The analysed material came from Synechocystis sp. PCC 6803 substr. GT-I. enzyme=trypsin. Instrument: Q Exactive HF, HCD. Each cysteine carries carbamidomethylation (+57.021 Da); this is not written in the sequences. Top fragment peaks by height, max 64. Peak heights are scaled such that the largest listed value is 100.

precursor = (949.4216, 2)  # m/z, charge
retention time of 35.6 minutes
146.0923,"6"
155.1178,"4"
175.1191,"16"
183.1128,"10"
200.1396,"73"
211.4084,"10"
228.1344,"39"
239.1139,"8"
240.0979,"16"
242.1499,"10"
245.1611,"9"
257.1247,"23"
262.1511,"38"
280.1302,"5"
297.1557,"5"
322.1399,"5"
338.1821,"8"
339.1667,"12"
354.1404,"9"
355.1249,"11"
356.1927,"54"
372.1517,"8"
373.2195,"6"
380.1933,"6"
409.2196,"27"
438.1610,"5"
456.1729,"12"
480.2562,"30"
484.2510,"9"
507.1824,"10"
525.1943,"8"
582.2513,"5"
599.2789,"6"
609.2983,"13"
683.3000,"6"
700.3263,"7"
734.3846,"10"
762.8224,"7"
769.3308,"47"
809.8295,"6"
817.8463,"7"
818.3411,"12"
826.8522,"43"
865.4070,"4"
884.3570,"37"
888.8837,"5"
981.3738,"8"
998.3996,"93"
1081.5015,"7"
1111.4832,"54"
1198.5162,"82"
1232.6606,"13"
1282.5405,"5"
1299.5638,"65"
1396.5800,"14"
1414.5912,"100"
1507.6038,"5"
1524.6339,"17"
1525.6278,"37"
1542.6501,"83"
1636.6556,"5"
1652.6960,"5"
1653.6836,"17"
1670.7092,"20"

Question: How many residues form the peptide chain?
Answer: It has 16 residues.

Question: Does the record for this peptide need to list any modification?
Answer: No.

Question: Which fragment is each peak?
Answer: 175.1191 = y1, 200.1396 = a2, 228.1344 = b2, 242.1499 = int(LQ), 257.1247 = int(QQ), 262.1511 = y2, 338.1821 = b3-H2O, 339.1667 = b3-NH3, 356.1927 = b3, 372.1517 = int(QQD), 409.2196 = y3, 480.2562 = y4, 484.2510 = b4, 582.2513 = b5-NH3, 599.2789 = b5, 609.2983 = y5, 683.3000 = b6-NH3, 700.3263 = b6, 762.8224 = y13-H2O 2+, 769.3308 = y6, 826.8522 = y14-H2O 2+, 884.3570 = y7, 981.3738 = y8-NH3, 998.3996 = y8, 1111.4832 = y9, 1198.5162 = y10, 1282.5405 = y11-NH3, 1299.5638 = y11, 1396.5800 = y12-H2O, 1414.5912 = y12, 1524.6339 = y13-H2O, 1525.6278 = y13-NH3, 1542.6501 = y13, 1652.6960 = y14-H2O, 1653.6836 = y14-NH3, 1670.7092 = y14

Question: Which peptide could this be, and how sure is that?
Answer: NLQQDTSLNDCEAFSR (prob. 99%)

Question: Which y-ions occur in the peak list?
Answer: y1, y2, y3, y4, y5, y6, y7, y8, y9, y10, y11, y12, y13 and y14.

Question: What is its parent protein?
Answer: Ribosome maturation factor RimP (rimP, P72687), residues 44 to 59.

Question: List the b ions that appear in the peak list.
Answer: b2, b3, b4, b5 and b6.

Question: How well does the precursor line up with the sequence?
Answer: Theoretical m/z 949.4209; mass error +0.8 ppm.